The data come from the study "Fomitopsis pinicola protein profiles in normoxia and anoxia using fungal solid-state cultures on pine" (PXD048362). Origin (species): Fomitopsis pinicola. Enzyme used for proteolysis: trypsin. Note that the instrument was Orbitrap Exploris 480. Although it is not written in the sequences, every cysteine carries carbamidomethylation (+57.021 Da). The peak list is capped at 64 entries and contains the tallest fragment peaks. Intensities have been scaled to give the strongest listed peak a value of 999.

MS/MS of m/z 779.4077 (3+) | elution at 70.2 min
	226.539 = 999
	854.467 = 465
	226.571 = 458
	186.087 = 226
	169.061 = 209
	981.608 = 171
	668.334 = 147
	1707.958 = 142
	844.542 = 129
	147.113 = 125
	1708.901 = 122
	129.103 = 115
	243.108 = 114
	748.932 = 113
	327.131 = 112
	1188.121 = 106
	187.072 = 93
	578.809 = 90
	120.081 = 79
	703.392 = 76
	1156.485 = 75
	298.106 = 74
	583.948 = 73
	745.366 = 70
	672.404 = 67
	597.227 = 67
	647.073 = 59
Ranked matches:
1. GQGEASVPDNGETIHISSLALLK: fairly confident
Modified residues: none; Theoretical neutral mass: 2335.2020 Da; Precursor mass error: -0.3 ppm; Share of listed intensity explained: 36%; Bond coverage: 6 of 22; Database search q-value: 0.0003; Measured neutral mass: 2335.201 Da; Residues whose order the peaks leave open: G1-Q2, E4-V7, P8-I14, I16-L22
Peak annotations: y1-H2O = 129.10, y1 = 147.11, b2-NH3 = 169.06, b2 = 186.09, b3 = 243.11, internal-PDN = 327.13, y8 = 844.54, y16^2+ = 854.47, y9 = 981.61